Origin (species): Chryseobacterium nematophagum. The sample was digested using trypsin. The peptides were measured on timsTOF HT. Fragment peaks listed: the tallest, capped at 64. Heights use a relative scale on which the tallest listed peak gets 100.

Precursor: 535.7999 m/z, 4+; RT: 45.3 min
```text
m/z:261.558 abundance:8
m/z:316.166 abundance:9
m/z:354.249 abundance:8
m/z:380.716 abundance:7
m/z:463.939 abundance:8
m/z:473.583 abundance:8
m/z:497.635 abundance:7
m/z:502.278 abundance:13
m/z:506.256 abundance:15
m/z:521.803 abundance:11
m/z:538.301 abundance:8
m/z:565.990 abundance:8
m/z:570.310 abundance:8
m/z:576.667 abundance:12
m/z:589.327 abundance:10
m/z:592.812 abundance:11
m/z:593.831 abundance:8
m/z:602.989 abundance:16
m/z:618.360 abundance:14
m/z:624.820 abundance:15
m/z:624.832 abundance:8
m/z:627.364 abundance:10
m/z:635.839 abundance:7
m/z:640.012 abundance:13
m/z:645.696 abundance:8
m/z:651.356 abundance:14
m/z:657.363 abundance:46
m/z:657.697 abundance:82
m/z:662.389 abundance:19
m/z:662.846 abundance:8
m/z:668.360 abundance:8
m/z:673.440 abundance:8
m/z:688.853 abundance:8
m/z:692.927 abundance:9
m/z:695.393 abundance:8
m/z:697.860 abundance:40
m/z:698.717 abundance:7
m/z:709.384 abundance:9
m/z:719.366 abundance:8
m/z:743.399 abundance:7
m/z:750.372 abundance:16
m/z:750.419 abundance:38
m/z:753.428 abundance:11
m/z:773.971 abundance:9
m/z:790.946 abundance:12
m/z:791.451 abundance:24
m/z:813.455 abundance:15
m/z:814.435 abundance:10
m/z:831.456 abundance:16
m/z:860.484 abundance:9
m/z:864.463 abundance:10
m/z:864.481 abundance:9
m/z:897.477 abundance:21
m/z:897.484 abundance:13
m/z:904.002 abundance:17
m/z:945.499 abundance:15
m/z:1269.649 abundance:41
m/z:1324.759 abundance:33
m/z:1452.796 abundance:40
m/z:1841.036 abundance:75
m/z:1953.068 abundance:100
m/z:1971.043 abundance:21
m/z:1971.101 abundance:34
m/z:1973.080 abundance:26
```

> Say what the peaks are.
y6+ = 750.419; y7+ +F = 897.484; y9++ +NK = 570.310; y12+ +EAL = 1452.796; y13++ +K = 790.946; y14++ +F = 864.481; y15+ +L = 1841.036; y16+++ +E = 657.363; b13+++ = 502.278; y3-H2O+ = 354.249; y5-H2O+ = 618.360; y16-NH3+ = 1953.068; y16+++ 13C = 657.697

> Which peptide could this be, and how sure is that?
GIELFKEALNKFNTYKPK (99%)

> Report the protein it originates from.
Tetratricopeptide repeat protein (D1631_03175, A0A3M7TC28), residues 178 to 195; the same sequence is also encoded elsewhere (other genes: 1).

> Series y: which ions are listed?
y6, y7, y9, y12, y13, y14, y15 and y16.

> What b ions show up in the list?
b13.